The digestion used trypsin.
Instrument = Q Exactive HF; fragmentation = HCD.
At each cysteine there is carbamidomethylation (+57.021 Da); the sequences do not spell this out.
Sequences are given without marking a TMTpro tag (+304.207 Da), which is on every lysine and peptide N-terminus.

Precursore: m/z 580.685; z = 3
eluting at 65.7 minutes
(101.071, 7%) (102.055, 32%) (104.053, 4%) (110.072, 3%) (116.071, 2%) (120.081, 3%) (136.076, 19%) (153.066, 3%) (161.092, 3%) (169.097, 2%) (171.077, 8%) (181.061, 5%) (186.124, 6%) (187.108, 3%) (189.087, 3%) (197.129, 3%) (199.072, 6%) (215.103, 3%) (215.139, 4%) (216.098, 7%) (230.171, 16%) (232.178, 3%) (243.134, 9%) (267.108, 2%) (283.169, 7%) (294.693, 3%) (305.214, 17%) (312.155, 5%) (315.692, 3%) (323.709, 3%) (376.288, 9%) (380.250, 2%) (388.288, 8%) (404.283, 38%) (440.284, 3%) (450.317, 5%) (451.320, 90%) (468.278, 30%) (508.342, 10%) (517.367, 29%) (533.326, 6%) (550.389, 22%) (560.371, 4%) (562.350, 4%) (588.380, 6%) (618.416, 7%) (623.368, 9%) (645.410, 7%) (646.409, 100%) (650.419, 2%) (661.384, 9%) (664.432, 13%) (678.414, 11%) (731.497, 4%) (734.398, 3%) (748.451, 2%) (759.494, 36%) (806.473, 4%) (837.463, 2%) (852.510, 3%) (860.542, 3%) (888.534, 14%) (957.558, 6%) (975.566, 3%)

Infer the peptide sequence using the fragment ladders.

Neutral mass 1739.033 Da (precursor m/z 580.685, 3+).

y series, read from the C-terminus, beginning at water plus a proton (19.018):
y1 451.320: +432.302 = K(+304.21)
y2 550.389: +99.069 = V
y3 664.432: +114.043 = N
y5 852.510: +188.078 = a gap that could be G + M, or S + T
Interval from the last y ion to the full peptide (MH+): 887.53 = residues not identified by this step

Reading from the N-terminal end, the b series starts at a proton (1.007):
b1 404.283: +403.276 = V with the terminal +304.21
b2 517.367: +113.084 = L/I
b3 646.409: +129.042 = E
b4 759.494: +113.085 = L/I
b5 888.534: +129.040 = E
b6 975.566: +87.032 = S

Between the cleavages of b 975.566 and y 664.432, by the precursor mass: 101.05 = T

Matched to VLELESTNVK, 1739.033 Da calc. The masses do not tell L from I, so that choice is not read from the ladders.

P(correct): 0.99
Ions assigned: 646.409 b3, 451.320 y1, 404.283 b1, 759.494 b4, 102.055 immonium E, 517.367 b2, 550.389 y2, 305.214 intact tag, 888.534 b5, 664.432 y3, 376.288 a1, 243.134 int(LE), 171.077 int(ST-H2O), 216.098 int(TN), 618.416 a3, 957.558 b6-H2O, 731.497 a4, 215.139 int(LE-CO), 189.087 int(ST), 161.092 int(ST-CO), 975.566 b6, 852.510 y5, 860.542 a5, 748.451 y4-NH3
Probably co-isolated: YPLQVDVDGK [z=3] - 508.342 y2, 623.368 y3, 678.414 b3, 806.473 b4, 837.463 y5